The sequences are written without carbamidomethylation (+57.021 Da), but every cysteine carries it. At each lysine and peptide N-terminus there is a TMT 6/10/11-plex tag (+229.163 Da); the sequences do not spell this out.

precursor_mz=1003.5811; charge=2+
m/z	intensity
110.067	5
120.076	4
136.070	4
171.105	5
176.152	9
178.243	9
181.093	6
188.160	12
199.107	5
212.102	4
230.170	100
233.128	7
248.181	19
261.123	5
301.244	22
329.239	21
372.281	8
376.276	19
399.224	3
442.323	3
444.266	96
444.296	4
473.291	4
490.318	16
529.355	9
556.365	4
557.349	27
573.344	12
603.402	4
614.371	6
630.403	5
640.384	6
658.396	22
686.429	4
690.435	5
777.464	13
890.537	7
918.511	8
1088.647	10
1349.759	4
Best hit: VDLTPYPTISSINK - near certain
Mods: only the fixed ones
Elemental formula: C86[13C]8H154N18[15N]2O27
Theoretical neutral mass: 2005.1501 Da
Mass error: -1.2 ppm
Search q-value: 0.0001
Source protein: Maleylacetoacetate isomerase (GSTZ1, O43708)
Position in protein: 178-191
Peak assignments: 376.276 = y1 +K, 490.318 = y2 +N, 603.402 = y3 +I, 690.435 = y4 +S, 777.464 = y5 +S, 1088.647 = y8 +PTI, 329.239 = b1 +V, 444.266 = b2 +D, 557.349 = b3 +L, 658.396 = b4 +T, 918.511 = b6 +PY, 473.291 = y2-NH3, 640.384 = b4-H2O, 301.244 = a1, 529.355 = a3, 630.403 = a4, 199.107 = int(TP), 233.128 = int(PY-CO), 261.123 = int(PY), 399.224 = int(PTIS), 230.170 = tag ion

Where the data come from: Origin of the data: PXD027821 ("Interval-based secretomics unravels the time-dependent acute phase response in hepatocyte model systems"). Sample from Homo sapiens. Sample details: material: secretome (cell culture supernatant). Digestion of the proteins employed trypsin. MS instrument: Q Exactive.